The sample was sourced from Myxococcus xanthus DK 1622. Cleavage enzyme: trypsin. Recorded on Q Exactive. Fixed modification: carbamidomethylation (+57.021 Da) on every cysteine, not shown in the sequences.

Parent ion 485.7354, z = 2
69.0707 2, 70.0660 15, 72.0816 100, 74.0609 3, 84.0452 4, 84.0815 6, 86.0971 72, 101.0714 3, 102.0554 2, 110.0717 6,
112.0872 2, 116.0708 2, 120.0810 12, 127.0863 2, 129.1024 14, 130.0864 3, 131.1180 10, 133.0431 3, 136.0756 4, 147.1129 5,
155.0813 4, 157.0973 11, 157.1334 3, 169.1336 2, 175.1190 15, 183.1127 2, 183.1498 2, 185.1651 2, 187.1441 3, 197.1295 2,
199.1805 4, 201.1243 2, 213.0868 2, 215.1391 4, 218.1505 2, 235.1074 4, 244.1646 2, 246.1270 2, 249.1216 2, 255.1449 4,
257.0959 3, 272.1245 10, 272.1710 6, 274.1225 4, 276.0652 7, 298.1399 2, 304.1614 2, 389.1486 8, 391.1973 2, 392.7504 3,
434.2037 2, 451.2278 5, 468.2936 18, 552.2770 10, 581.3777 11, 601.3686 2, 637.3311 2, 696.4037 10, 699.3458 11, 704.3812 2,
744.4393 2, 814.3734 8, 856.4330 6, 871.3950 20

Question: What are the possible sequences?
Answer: VGDFTFER, probability 99%

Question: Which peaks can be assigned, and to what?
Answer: {"y1": 175.1190, "y2": 304.1614, "y3": 451.2278, "y4": 552.2770, "y5": 699.3458, "y6": 814.3734, "y7": 871.3950, "b2": 157.0973, "b3": 272.1245, "y3-NH3": 434.2037, "a2": 129.1024, "int. FT": 249.1216, "V immonium": 72.0816, "T immonium": 74.0609, "E-H2O immonium": 84.0452, "E immonium": 102.0554, "R-NH3 immonium": 112.0872, "F immonium": 120.0810}

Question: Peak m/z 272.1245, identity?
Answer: The peak at m/z 272.1245 is assigned to b3, which represents the first 3 residues (VGD), charge 1+.

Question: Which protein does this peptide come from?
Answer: Na(+)/H(+) antiporter NhaA 2 (nhaA2, Q1CZI3), residues 76 to 83.

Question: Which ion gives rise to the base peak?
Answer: That's V immonium at m/z 72.0816, in other words the immonium ion of valine.

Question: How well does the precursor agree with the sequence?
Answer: The theoretical value, m/z 485.7351, yields a relative error of +0.7 ppm.